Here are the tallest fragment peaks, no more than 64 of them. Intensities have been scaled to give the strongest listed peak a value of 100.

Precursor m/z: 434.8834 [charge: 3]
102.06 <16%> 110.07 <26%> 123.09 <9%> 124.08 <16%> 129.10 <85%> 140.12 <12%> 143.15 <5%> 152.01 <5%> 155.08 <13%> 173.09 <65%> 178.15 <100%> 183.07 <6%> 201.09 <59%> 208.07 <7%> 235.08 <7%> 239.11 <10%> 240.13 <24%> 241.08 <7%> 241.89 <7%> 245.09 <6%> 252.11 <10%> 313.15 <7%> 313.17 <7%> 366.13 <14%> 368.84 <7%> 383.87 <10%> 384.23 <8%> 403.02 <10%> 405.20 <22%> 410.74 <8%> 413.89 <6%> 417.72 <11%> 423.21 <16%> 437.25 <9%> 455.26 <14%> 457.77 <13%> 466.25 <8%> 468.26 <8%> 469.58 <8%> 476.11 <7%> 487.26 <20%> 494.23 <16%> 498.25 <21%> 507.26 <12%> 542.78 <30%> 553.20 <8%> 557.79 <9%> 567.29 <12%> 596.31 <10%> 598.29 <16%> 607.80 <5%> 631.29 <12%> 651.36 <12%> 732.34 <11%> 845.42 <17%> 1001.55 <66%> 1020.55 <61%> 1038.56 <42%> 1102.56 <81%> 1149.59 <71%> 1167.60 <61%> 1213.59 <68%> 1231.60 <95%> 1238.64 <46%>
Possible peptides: {"AEEKLTHKM[Oxidation]EA": 0.99}
Mods: oxidation on M9
Chemical formula: C54H91N15O20S
Mass error: -0.1 ppm
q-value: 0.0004
Organism: Homo sapiens
Observed mass: 1301.628 Da
Residues whose order the peaks leave open: none
Fragment ions:
102.06 <16%>(imm. E) 110.07 <26%>(imm. H) 123.09 <9%>(none) 124.08 <16%>(none) 129.10 <85%>(none) 140.12 <12%>(none) 143.15 <5%>(none) 152.01 <5%>(none) 155.08 <13%>(none) 173.09 <65%>(a2+) 178.15 <100%>(none) 183.07 <6%>(none) 201.09 <59%>(b2+) 208.07 <7%>(none) 235.08 <7%>(none) 239.11 <10%>(none) 240.13 <24%>(none) 241.08 <7%>(none) 241.89 <7%>(none) 245.09 <6%>(none) 252.11 <10%>(none) 313.15 <7%>(none) 313.17 <7%>(none) 366.13 <14%>(y3+) 368.84 <7%>(none) 383.87 <10%>(none) 384.23 <8%>(none) 403.02 <10%>(none) 405.20 <22%>(none) 410.74 <8%>(none) 413.89 <6%>(none) 417.72 <11%>(none) 423.21 <16%>(y7++) 437.25 <9%>(none) 455.26 <14%>(y8-CH4SO++) 457.77 <13%>(none) 466.25 <8%>(none) 468.26 <8%>(none) 469.58 <8%>(none) 476.11 <7%>(none) 487.26 <20%>(y8++) 494.23 <16%>(y4+) 498.25 <21%>(none) 507.26 <12%>(none) 542.78 <30%>(b9++) 553.20 <8%>(none) 557.79 <9%>(none) 567.29 <12%>(y5-CH4SO+) 596.31 <10%>(none) 598.29 <16%>(b10-H2O++) 607.80 <5%>(none) 631.29 <12%>(y5+) 651.36 <12%>(none) 732.34 <11%>(y6+) 845.42 <17%>(y7+) 1001.55 <66%>(none) 1020.55 <61%>(b9-CH4SO+) 1038.56 <42%>(y9-CH4SO+) 1102.56 <81%>(y9+) 1149.59 <71%>(b10-CH4SO+) 1167.60 <61%>(y10-CH4SO+) 1213.59 <68%>(b10+) 1231.60 <95%>(y10+) 1238.64 <46%>(none)

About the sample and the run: Sample from Homo sapiens. Experimental condition: strain: HCT116; material: colon cancer cells. Data were acquired on peptides that had not been treated with a protease. Source instrument: Orbitrap Fusion Lumos.